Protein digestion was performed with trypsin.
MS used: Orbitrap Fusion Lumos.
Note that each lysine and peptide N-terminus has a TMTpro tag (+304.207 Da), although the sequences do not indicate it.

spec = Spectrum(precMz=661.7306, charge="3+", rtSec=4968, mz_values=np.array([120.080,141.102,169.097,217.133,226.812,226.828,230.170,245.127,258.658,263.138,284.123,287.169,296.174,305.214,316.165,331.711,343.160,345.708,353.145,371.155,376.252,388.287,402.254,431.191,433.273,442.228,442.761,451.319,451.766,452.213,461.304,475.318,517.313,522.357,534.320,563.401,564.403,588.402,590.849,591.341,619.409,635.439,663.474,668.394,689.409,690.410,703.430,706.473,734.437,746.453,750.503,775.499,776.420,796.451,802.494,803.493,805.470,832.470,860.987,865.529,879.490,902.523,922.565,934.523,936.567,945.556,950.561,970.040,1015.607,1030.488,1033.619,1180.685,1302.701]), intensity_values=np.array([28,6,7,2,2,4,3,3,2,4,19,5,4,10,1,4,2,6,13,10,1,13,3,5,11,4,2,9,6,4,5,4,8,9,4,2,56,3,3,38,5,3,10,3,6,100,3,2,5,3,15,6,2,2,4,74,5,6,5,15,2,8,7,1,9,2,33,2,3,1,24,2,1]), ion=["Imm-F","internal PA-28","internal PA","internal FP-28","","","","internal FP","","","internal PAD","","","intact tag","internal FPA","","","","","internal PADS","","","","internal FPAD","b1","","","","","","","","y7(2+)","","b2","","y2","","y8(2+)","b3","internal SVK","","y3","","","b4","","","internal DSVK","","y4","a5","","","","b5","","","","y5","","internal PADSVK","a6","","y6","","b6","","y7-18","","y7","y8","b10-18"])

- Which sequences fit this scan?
  QTGVIFPADSVKL
Confidence in the match: 99%
Likely also present: AVLDELNKGGDFAALAK [z=4] - y1 451.32, b2 475.32, y2 522.36, b3 588.40, y3 635.44, b4 703.43, y4 706.47, b5 832.47, b6 945.56